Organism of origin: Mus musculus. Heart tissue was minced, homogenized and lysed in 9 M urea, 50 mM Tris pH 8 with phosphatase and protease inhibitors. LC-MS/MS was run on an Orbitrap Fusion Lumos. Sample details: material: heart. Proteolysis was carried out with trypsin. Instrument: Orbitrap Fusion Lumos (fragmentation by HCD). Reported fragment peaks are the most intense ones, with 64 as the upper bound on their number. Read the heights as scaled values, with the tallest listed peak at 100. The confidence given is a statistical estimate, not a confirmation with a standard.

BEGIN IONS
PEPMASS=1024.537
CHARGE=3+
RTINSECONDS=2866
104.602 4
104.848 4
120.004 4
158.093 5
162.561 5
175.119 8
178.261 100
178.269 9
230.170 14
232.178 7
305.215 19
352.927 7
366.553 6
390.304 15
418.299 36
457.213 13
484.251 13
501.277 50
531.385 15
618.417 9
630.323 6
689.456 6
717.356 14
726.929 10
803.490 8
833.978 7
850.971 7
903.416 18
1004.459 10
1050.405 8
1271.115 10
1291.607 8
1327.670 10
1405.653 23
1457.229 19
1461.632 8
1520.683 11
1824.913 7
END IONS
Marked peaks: 158.093 y1-NH3, 175.119 y1, 305.215 tag ion, 390.304 a1, 418.299 b1, 484.251 y4-NH3, 501.277 y4, 531.385 b2, 618.417 b3, 630.323 y5, 689.456 b4, 717.356 y6, 726.929 b8^2, 803.490 b5, 833.978 b10^2, 903.416 y8, 1004.459 y9, 1271.115 y21^2, 1291.607 y12, 1327.670 y22^2, 1405.653 y13, 1520.683 y14
Top hit: (tmtpro)-IISANGC(cam)K(tmtpro)VDNSSLTGESEPQTR
Reliability: almost certain
Lower-ranked matches: none
Monoisotopic mass: 3070.5850 Da
Bond coverage: 15 of 22
Source protein: Sodium/potassium-transporting ATPase subunit alpha-1 (Atp1a1, Q8VDN2)
Residues: 205-227
Order taken from the database: G6-K8, S12-L14, G16-E17, P20-T22